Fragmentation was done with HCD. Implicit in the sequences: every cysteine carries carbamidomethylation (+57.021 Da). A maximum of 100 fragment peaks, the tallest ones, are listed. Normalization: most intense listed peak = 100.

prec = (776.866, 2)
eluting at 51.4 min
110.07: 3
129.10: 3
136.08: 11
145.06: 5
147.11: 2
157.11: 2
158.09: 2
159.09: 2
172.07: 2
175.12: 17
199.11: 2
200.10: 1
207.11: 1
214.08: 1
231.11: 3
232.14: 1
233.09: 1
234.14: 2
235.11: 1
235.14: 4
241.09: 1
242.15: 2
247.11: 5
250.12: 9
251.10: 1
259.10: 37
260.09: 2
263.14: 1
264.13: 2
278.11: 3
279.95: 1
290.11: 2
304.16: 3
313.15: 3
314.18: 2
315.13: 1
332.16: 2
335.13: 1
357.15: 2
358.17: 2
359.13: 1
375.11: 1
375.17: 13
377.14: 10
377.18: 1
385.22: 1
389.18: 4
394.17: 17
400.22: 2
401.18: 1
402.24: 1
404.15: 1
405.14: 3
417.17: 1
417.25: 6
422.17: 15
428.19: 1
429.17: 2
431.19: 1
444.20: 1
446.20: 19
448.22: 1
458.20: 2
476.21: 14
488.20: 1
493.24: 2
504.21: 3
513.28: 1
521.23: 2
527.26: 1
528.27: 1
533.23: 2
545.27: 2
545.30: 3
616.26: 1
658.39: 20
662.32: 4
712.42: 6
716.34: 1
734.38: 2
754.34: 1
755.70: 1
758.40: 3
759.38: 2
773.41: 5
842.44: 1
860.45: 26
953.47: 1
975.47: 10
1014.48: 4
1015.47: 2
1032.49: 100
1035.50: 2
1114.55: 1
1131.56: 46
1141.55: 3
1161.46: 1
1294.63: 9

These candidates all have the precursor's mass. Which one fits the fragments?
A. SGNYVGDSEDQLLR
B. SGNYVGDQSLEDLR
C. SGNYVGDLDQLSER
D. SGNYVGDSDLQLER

Candidate D. b and y ions that find a matching peak: 11 for A, 10 for B, 11 for C and 15 for D.

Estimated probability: 99%
Annotation: immonium Y = 136.08, b2 = 145.06, y1-H2O = 157.11, y1-NH3 = 158.09, int(GN) = 172.07, y1 = 175.12, a3 = 231.11, int(YV-CO) = 235.14, b3-H2O = 241.09, int(LQ) = 242.15, int(NY-CO) = 250.12, b3 = 259.10, int(GDS) = 260.09, int(YV) = 263.14, int(NY) = 278.11, y2 = 304.16, int(GNY) = 335.13, int(GDSD) = 375.11, int(NYV) = 377.18, a4 = 394.17, y3-NH3 = 400.22, b4-H2O = 404.15, b4-NH3 = 405.14, y3 = 417.25, b4 = 422.17, int(SDLQ) = 444.20, a5 = 493.24, b5-NH3 = 504.21, b5 = 521.23, y4-NH3 = 528.27, y4 = 545.30, y5 = 658.39, y6 = 773.41, y7-H2O = 842.44, y7 = 860.45, y8 = 975.47, y9-H2O = 1014.48, y9-NH3 = 1015.47, y9 = 1032.49, y10 = 1131.56, y11 = 1294.63